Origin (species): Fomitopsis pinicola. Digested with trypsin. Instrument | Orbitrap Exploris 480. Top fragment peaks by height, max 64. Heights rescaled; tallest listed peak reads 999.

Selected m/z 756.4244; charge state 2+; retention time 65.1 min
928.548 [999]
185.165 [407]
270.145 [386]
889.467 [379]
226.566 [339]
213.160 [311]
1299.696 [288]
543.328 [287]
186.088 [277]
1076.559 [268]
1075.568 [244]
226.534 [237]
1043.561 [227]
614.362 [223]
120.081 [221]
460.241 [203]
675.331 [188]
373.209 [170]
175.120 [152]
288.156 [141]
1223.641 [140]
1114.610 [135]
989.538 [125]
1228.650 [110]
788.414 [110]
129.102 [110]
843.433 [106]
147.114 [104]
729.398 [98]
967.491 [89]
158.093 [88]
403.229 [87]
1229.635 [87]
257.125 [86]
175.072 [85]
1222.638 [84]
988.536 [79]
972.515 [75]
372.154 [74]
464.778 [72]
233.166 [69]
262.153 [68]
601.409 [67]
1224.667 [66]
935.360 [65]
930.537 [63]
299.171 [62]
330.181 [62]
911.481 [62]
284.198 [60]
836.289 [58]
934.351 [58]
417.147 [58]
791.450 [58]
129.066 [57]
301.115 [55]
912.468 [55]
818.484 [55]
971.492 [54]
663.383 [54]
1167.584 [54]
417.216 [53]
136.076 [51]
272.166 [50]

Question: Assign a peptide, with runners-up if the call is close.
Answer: IVANADPTESLILR, secure

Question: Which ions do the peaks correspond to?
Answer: y1 = 175.12, y5 = 601.41, y8 = 928.55, y8++ = 464.78, y10 = 1114.61, y11 = 1228.65, y12 = 1299.70, b2 = 213.16, b3 = 284.20, y1-NH3 = 158.09, a2 = 185.17, int. ANA = 257.13, int. NAD = 301.12, int. ANAD = 372.15
Likely co-fragmented peptide: SSLFSVTLSQSPEK, charge 2, m/z 755.39; its peaks: y1 = 147.11, b2 = 175.07, b3 = 288.16, y3 = 373.21, y4 = 460.24, y6 = 675.33, y7 = 788.41, y8 = 889.47, y9 = 988.54, y10 = 1075.57, y11 = 1222.64